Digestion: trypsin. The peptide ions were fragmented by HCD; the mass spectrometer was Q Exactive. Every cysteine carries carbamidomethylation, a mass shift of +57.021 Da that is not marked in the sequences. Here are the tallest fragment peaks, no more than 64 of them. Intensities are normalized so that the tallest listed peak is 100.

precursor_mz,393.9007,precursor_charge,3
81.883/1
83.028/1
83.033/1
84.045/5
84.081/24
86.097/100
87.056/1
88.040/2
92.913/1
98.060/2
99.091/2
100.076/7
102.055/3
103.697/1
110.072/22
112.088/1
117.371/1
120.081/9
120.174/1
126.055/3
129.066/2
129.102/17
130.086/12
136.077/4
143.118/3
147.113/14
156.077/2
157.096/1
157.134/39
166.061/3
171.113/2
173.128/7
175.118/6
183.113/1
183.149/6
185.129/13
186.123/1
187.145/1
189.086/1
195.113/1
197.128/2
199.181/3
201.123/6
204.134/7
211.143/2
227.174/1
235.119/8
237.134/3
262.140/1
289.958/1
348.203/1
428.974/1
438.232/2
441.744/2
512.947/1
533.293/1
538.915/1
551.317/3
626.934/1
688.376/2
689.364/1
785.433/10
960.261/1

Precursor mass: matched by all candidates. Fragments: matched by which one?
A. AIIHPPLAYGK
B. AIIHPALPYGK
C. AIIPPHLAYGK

Answer C: AIIPPHLAYGK. Matched b and y ion counts: 6 for A, 4 for B and 8 for C.

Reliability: secure
Matched peaks: 84.081 K-17 immonium; 86.097 L/I immonium; 110.072 H immonium; 129.102 y1-18; 130.086 y1-17; 136.077 Y immonium; 147.113 y1; 157.134 a2; 183.149 IP-28 internal; 185.129 b2; 186.123 y2-18; 195.113 PP internal; 199.181 II-28 internal; 204.134 y2; 211.143 IP internal; 227.174 II internal; 235.119 PH internal; 348.203 PHL internal; 438.232 y4; 441.744 y8(2+); 551.317 y5; 688.376 y6; 785.433 y7